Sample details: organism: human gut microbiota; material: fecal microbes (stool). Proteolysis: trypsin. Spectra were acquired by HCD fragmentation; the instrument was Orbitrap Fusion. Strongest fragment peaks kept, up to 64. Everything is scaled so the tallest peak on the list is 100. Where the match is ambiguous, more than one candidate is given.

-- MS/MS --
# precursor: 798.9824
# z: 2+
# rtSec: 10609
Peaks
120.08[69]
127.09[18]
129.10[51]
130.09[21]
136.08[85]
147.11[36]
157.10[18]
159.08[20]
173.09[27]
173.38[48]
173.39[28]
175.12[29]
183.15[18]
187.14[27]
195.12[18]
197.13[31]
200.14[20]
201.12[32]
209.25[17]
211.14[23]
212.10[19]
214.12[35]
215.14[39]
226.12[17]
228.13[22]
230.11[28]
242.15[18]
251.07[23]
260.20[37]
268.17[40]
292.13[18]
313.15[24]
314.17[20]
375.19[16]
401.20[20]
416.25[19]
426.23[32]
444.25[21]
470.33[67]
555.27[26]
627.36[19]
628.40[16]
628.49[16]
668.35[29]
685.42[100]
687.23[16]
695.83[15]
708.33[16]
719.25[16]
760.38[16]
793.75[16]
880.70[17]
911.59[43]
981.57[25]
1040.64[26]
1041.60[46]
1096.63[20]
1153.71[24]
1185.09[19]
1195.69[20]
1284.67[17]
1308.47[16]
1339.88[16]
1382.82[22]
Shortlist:
1. ITASALELIGGTPLLK | confident
PTMs: none
Elemental formula: C73H129N17O22
Matched intensity: 46%
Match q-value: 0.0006
Order not shown by the fragments: I1-T2, A3-A5, G11-T12, P13-L14
Peak labels: 129.10 -> y1-H2O, 130.09 -> y1-NH3, 147.11 -> y1, 187.14 -> a2, 197.13 -> b2-H2O, 212.10 -> internal-ASA-H2O, 215.14 -> b2, 228.13 -> internal-IGG, 230.11 -> internal-ASA, 260.20 -> y2, 268.17 -> b3-H2O, 313.15 -> internal-GGTP, 314.17 -> internal-ALE, 401.20 -> internal-SALE, 416.25 -> a5, 426.23 -> b5-H2O, 444.25 -> b5, 470.33 -> y4, 628.40 -> y6, 668.35 -> b7-H2O, 685.42 -> y7, 911.59 -> y9, 1040.64 -> y10, 1153.71 -> y11, 1382.82 -> y14